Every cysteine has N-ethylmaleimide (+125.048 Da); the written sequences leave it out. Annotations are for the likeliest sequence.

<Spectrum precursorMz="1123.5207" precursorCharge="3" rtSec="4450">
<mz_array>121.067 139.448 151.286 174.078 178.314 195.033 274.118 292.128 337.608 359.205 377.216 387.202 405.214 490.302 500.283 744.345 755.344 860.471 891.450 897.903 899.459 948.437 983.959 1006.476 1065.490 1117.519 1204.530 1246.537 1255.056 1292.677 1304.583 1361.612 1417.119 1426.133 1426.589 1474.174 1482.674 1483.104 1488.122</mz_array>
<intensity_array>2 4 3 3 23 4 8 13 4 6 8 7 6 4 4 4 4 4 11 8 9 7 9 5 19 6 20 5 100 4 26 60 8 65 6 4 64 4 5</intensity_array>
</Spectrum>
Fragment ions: {"891.45": "y8", "1006.48": "y9 +D", "755.34": "y13^2", "948.44": "y16^2 +TRE", "983.96": "y17^2 +A", "1065.49": "y18^2 +Y", "1204.53": "y20^2 +YD", "1255.06": "y21^2 +T", "1304.58": "y22^2 +V", "1361.61": "y23^2 +N", "1426.13": "y24^2 +E", "1482.67": "y25^2 +L", "292.13": "b3 +FGS", "405.21": "b4 +I", "1117.52": "b19^2", "1246.54": "y21-NH3^2", "274.12": "b3-H2O", "387.20": "b4-H2O", "500.28": "b5-H2O", "377.22": "a4"}
Suggested sequence: FGSILENVTYDYATREPNYEDTGITENTR
How sure: 0.99
PTMs: none | Calculated mass: 3367.5481 Da | Measured neutral mass: 3367.540 Da

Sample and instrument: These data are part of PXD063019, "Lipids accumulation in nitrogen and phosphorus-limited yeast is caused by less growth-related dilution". Species in the dataset: Yarrowia lipolytica and Rhodotorula toruloides. Protein digestion was performed with trypsin. The fragmentation method was HCD.